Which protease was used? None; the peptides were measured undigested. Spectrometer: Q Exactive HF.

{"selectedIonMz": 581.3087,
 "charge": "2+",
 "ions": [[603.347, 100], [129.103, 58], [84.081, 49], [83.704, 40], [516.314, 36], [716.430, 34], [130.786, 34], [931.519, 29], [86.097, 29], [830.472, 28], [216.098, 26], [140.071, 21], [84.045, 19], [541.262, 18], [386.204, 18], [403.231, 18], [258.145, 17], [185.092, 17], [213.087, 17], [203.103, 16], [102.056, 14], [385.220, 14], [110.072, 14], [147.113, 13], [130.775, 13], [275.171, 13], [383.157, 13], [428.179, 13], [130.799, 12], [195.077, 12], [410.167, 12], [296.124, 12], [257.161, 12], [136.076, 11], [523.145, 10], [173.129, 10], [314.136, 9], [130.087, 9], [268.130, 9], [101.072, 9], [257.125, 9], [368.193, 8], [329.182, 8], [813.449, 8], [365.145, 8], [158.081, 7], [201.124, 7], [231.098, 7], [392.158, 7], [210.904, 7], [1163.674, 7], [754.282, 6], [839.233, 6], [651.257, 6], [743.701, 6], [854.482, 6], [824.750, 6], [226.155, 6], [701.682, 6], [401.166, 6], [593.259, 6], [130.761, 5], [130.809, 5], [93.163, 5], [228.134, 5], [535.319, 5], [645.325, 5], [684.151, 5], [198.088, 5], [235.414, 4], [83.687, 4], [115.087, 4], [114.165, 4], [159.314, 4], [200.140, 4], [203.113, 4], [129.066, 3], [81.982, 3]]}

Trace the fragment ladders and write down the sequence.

From precursor m/z 581.3087 and charge 2+, the neutral mass comes to 1160.603 Da.

y series (read from the C-terminus; start 19.018, water plus a proton):
y1 147.113: +128.095 = K
y2 275.171: +128.058 = Q
y3 403.231: +128.060 = Q
y4 516.314: +113.083 = L/I
y5 603.347: +87.033 = S
y6 716.430: +113.083 = L/I
y7 830.472: +114.042 = N
y8 931.519: +101.047 = T
From the end of the y ladder to the whole peptide (MH+): 230.09 = a gap that fits E + T, or M + V (order open)

That gives <230.09>TNLSLQQK; these steps do not settle the rest. Leu and Ile weigh the same, so both are written L.

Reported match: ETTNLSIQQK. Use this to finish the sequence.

ET accounts for the 230.09 gap (calc. 230.090).
The peptide's calculated mass is 1160.604 Da.

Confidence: 99%
Fragment ions: 147.113 -> y_1 | 275.171 -> y_2 | 403.231 -> y_3 | 516.314 -> y_4 | 603.347 -> y_5 | 716.430 -> y_6 | 830.472 -> y_7 | 931.519 -> y_8 | 231.098 -> b_2 | 129.103 -> y_1-H2O | 130.087 -> y_1-NH3 | 257.161 -> y_2-H2O | 258.145 -> y_2-NH3 | 385.220 -> y_3-H2O | 386.204 -> y_3-NH3 | 813.449 -> y_7-NH3 | 213.087 -> b_2-H2O | 314.136 -> b_3-H2O | 428.179 -> b_4-H2O | 541.262 -> b_5-H2O | 102.056 -> a_1 | 203.103 -> a_2 | 173.129 -> internal LS-CO | 198.088 -> internal TN-H2O | 200.140 -> internal NL-CO | 201.124 -> internal LS | 216.098 -> internal TN | 228.134 -> internal NL | 257.125 -> internal QQ | 329.182 -> internal TNL | 84.045 -> imm E-H2O | 84.081 -> imm K-NH3 | 86.097 -> imm L/I | 101.072 -> imm Q